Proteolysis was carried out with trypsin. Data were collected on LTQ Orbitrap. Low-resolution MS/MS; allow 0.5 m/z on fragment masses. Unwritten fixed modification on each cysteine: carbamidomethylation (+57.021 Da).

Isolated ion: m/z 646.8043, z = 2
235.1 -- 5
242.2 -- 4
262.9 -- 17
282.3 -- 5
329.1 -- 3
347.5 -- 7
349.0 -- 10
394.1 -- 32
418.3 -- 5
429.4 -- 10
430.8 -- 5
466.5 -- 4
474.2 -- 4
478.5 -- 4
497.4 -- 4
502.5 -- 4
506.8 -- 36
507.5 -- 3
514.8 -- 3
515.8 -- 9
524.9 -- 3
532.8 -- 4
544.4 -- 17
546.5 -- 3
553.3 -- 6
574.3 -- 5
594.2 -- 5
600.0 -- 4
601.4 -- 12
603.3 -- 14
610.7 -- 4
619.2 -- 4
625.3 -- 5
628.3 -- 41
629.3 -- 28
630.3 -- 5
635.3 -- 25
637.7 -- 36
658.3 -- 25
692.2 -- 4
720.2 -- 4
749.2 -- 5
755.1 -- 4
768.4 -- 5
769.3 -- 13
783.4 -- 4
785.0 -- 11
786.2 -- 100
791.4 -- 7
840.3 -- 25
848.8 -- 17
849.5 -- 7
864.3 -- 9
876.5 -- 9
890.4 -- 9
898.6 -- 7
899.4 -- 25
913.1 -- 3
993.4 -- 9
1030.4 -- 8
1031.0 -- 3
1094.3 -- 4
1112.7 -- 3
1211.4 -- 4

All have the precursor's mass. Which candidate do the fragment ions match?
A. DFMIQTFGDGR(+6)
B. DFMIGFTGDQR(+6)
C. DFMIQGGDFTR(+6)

DFMIQGGDFTR(+6) (C).

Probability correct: 99%
Ions assigned: 786.2 y7+, 506.8 y9-H2O++ or b4+, 637.7 precursor-H2O++, 394.1 b3+, 899.4 y8+, 658.3 y6+, 635.3 b5+, 544.4 y4+, 262.9 b2+, 769.3 y7-NH3+, 601.4 y5+, 429.4 y3+, 515.8 y9++, 864.3 b8+, 993.4 b9-H2O+, 1030.4 y9+, 235.1 a2+, 282.3 y2+, 768.4 y7-H2O+, 749.2 b7+, 692.2 b6+, 1094.3 b10-H2O+